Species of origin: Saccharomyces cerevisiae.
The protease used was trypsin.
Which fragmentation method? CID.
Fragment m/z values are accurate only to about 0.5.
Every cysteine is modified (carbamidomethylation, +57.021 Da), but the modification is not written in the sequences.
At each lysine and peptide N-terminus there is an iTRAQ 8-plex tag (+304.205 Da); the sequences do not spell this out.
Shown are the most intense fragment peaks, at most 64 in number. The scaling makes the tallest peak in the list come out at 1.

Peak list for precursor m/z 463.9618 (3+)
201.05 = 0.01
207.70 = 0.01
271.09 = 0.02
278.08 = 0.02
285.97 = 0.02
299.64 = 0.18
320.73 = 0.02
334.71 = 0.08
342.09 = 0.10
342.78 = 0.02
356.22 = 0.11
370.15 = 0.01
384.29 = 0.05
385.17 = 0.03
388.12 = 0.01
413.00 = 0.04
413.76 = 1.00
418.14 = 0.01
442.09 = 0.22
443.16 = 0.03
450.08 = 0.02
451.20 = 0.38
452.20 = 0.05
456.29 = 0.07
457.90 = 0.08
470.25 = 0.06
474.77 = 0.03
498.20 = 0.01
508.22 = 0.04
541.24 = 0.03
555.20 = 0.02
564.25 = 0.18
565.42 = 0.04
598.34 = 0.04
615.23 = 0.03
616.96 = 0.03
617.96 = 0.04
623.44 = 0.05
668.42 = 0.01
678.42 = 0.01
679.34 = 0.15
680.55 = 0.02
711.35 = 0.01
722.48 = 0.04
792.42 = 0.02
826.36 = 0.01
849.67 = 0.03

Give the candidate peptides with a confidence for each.
HVGLDIK, firm

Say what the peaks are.
| m/z | ion |
|---|---|
| 271.09 | b2(2+) |
| 299.64 | b3(2+) |
| 356.22 | b4(2+) |
| 413.76 | b5(2+) |
| 442.09 | b1 |
| 443.16 | b1 iso1 |
| 451.20 | y1 |
| 452.20 | y1 iso1 |
| 457.90 | p-18(3+) |
| 470.25 | b6(2+) |
| 474.77 | y6(2+) |
| 541.24 | b2 |
| 564.25 | y2 |
| 565.42 | y2 iso1 |
| 598.34 | b3 |
| 679.34 | y3 |
| 711.35 | b4 |
| 792.42 | y4 |
| 826.36 | b5 |